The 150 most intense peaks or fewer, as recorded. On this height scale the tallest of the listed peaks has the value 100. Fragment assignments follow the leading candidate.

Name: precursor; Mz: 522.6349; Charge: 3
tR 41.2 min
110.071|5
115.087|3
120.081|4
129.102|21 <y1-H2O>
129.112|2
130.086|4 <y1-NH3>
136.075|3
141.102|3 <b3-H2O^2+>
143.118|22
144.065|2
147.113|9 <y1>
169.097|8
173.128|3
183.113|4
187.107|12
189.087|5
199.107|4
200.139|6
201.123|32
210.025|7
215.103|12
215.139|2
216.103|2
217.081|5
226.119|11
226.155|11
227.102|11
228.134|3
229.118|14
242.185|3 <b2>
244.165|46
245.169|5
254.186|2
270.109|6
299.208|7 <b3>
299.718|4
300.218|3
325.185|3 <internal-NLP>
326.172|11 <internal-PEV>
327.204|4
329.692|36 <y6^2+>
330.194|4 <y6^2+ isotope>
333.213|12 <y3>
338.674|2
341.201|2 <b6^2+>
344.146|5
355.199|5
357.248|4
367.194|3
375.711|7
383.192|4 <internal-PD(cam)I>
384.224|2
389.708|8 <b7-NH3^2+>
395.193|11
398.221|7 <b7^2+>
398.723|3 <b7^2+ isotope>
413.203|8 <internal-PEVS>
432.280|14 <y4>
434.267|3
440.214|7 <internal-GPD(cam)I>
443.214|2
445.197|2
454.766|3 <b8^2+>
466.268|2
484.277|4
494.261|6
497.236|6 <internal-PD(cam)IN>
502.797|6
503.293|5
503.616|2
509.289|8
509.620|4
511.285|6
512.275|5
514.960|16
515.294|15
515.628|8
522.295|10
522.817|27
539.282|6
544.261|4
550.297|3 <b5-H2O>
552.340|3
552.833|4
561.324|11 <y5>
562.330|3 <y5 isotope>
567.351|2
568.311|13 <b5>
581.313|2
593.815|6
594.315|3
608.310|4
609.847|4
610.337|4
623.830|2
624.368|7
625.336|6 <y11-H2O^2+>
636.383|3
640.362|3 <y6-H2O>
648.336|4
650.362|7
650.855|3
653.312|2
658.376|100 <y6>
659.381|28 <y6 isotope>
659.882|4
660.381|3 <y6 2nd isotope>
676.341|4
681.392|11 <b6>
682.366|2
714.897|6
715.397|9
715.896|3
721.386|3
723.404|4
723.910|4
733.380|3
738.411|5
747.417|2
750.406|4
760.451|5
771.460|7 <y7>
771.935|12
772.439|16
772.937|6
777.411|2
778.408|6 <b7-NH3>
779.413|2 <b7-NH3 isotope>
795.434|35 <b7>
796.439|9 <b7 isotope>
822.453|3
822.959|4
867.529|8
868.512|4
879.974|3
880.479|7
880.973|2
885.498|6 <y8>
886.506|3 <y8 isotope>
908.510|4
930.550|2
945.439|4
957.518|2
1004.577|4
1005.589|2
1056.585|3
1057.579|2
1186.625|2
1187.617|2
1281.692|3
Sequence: LKGPD(cam)INLPEVSVK
Assignment confidence: low
Also possible: (cam)-LKGPDINLPEVSVK [very low]
Same sequence; the site is what is uncertain.
Observed mass: 1564.883 Da

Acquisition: The analysed material came from Mus musculus. Cleaved with trypsin. Run on Orbitrap Eclipse, fragmented with HCD.